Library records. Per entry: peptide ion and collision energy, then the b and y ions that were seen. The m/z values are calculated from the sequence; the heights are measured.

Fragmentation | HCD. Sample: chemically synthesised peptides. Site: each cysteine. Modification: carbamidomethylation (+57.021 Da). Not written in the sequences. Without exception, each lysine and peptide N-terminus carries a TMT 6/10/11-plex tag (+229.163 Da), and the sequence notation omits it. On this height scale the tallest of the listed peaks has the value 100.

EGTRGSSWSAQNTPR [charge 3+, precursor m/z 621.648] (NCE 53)
* 175.119[91] y1
* 272.172[100] y2
* 337.195[12] b4^2
* 359.213[56] b1
* 365.706[4] b5^2
* 373.219[11] y3
* 416.234[37] b2
* 452.738[21] b7^2
* 487.262[21] y4
* 517.282[32] b3
* 545.778[11] b8^2
* 589.294[42] b9^2
* 615.321[12] y5
* 624.812[9] b10^2
* 673.832[4] y12^2
* 686.358[18] y6
* 688.841[5] b11^2
* 773.390[33] y7
* 904.469[4] b7
* 959.469[9] y8
* 1046.501[5] y9
* 1177.580[4] b9

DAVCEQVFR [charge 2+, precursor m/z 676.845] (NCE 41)
* 175.119[88] y1
* 322.187[21] y2
* 345.197[72] b1
* 416.234[70] b2
* 421.256[11] y3
* 515.303[100] b3
* 549.314[30] y4
* 675.333[57] b4
* 678.357[10] y5
* 804.376[68] b5
* 838.388[16] y6
* 932.435[47] b6
* 937.456[12] y7
* 1008.493[73] y8
* 1031.503[5] b7
* 1178.571[8] b8

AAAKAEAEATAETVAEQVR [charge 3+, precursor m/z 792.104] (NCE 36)
* 175.119[55] y1
* 274.187[6] y2
* 301.207[28] b1
* 372.244[16] b2
* 400.773[17] b4^2
* 402.246[27] y3
* 436.292[12] b5^2
* 443.282[13] b3
* 500.813[87] b6^2
* 531.289[8] y4
* 536.332[29] b7^2
* 600.853[100] b8^2
* 602.326[21] y5
* 636.372[64] b9^2
* 686.895[49] b10^2
* 701.394[17] y6
* 722.414[36] b11^2
* 786.935[59] b12^2
* 802.442[42] y7
* 837.459[48] b13^2
* 871.577[4] b5
* 886.993[11] b14^2
* 922.512[17] b15^2
* 931.484[34] y8
* 966.515[10] y16^2
* 987.033[15] b16^2
* 1000.619[5] b6
* 1002.034[11] y17^2
* 1002.521[49] y9
* 1037.552[31] y18^2
* 1051.062[8] b17^2
* 1071.656[4] b7
* 1100.597[22] b18^2
* 1103.569[46] y10
* 1174.606[48] y11
* 1200.699[5] b8
* 1271.736[5] b9
* 1303.649[20] y12
* 1374.686[36] y13
* 1503.729[11] y14
* 1574.766[14] y15

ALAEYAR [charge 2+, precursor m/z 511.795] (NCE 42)
* 175.119[88] y1
* 246.156[8] y2
* 301.207[37] b1
* 409.219[31] y3
* 414.291[37] b2
* 485.328[50] b3
* 538.262[4] y4
* 609.299[11] y5
* 614.371[100] b4
* 722.383[12] y6
* 777.434[20] b5

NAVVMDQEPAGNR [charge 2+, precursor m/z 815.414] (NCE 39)
* 175.119[49] y1
* 289.162[5] y2
* 344.213[82] b1
* 346.183[9] y3
* 415.250[100] b2
* 417.220[4] y4
* 514.273[91] y5
* 514.319[47] b3
* 613.387[63] b4
* 643.316[8] y6
* 744.428[22] b5
* 771.374[94] y7
* 859.455[58] b6
* 886.401[10] y8
* 987.513[13] b7
* 1017.442[24] y9
* 1116.510[49] y10
* 1215.579[17] y11
* 1286.616[15] y12

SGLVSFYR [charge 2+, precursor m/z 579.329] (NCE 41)
* 175.119[100] y1
* 317.202[15] b1
* 338.182[16] y2
* 374.224[32] b2
* 485.251[9] y3
* 487.308[91] b3
* 572.283[13] y4
* 586.376[64] b4
* 671.351[9] y5
* 673.408[81] b5
* 784.435[3] y6
* 820.477[13] b6
* 841.457[16] y7

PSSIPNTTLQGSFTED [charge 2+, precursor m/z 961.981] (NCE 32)
* 263.087[5] y2
* 364.135[10] y3
* 414.255[4] b2
* 501.287[28] b3
* 511.203[3] y4
* 614.371[100] b4
* 711.424[1] b5
* 783.316[3] y7
* 825.467[9] b6
* 896.400[1] y8
* 926.514[12] b7
* 1027.562[20] b8
* 1140.646[23] b9
* 1268.705[15] b10
* 1309.591[3] y12
* 1325.726[4] b11
* 1412.758[4] b12

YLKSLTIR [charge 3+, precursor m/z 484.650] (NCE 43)
* 175.119[100] y1
* 288.203[9] y2
* 389.251[8] y3
* 393.234[28] b1
* 432.291[32] b3^2
* 473.816[8] y6^2
* 475.807[59] b4^2
* 502.335[6] y4
* 506.318[12] b2
* 530.358[17] y7^2
* 532.349[40] b5^2
* 582.873[28] b6^2
* 589.367[12] y5